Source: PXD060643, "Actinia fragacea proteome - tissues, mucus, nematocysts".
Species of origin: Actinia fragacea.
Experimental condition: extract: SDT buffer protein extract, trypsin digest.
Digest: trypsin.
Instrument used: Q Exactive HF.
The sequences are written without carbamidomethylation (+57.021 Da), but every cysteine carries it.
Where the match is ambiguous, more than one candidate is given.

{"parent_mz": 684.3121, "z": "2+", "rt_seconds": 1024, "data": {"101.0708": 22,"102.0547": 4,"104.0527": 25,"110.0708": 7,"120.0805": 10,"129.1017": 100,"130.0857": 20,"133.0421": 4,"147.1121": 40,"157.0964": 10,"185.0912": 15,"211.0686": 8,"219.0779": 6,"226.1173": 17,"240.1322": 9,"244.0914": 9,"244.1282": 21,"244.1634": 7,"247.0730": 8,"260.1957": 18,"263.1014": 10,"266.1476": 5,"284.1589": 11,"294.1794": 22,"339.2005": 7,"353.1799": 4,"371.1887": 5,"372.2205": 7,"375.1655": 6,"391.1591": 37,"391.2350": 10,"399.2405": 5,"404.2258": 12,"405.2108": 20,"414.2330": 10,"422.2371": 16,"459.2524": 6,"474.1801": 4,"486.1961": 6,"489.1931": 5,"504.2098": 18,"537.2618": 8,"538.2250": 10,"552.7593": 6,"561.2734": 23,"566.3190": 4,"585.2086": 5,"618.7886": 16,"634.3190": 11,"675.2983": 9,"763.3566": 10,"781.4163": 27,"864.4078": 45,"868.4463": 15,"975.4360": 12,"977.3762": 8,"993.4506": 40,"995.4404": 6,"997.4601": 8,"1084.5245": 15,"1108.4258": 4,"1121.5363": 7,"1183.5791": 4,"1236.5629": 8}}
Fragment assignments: y1-H2O at 129.1017, y7 at 864.4078, y1 at 147.1121, y8 at 993.4506, M immonium at 104.0527, y9++ at 561.2734, DK internal at 244.1282, y1-NH3 at 130.0857, y2 at 260.1957, b4 at 504.2098, y10++ at 618.7886, y8-H2O at 975.4360, y5 at 634.3190, y6 at 763.3566, y3 at 391.2350, p-H2O++ at 675.2983, EN internal at 244.0914, b2 at 247.0730, y10 at 1236.5629, b8 at 977.3762, y9 at 1121.5363, b3 at 375.1655, y9-NH3++ at 552.7593, b4-H2O at 486.1961, a2 at 219.0779, b8++ at 489.1931, ETEN internal at 474.1801, E immonium at 102.0547, b9 at 1108.4258
Top candidate: MDKETENEMLK
Confidence in the match: near certain, 99%
Precursor mass error: -0.9 ppm
Intensity explained: 56%
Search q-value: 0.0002
Source protein: Major antigen-like (LOC116302485, A0A6P8ILG1)
Protein positions: 130-140
Specificity: one end was not made by the enzyme
Order not fixed by the main ion series: N7-E8